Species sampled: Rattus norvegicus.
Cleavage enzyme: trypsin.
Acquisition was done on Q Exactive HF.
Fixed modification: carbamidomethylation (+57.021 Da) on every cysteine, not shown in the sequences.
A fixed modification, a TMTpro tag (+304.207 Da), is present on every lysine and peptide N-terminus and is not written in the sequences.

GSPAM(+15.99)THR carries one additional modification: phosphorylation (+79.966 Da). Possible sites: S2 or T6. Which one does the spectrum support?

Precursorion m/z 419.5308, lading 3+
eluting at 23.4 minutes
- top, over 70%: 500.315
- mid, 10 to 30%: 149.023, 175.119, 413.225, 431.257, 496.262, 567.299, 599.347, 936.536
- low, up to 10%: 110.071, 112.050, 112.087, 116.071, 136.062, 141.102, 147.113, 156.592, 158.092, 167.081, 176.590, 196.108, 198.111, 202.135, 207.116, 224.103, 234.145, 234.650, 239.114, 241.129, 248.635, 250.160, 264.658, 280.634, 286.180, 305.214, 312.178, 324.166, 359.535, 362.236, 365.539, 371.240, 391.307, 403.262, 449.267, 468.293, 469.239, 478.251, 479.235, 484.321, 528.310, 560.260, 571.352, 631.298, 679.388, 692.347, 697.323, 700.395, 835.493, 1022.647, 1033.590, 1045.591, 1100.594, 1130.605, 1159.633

The ion evidence from y3 at 413.225, y4 at 560.260 and y5 at 631.298 matches a modified S2 and not a modification on T6. The modification is located at S2, i.e. GS(+79.97)PAM(+15.99)THR.

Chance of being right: 0.99
Interpreted peaks: H immonium (110.071), R-NH3 immonium (112.087), y2^2 (156.592), y1-NH3 (158.092), y1 (175.119), y3-H2O^2 (198.111), y3^2 (207.116), y4-CH4SO^2 (248.635), y4^2 (280.634), cleaved tag (305.214), y2 (312.178), b1 (362.236), y3 (413.225), b2-H3PO4 (431.257), y4-CH4SO (496.262), b3-H3PO4 (528.310), y4 (560.260), y5-CH4SO (567.299), b4-H3PO4 (599.347), y5 (631.298), b4 (697.323)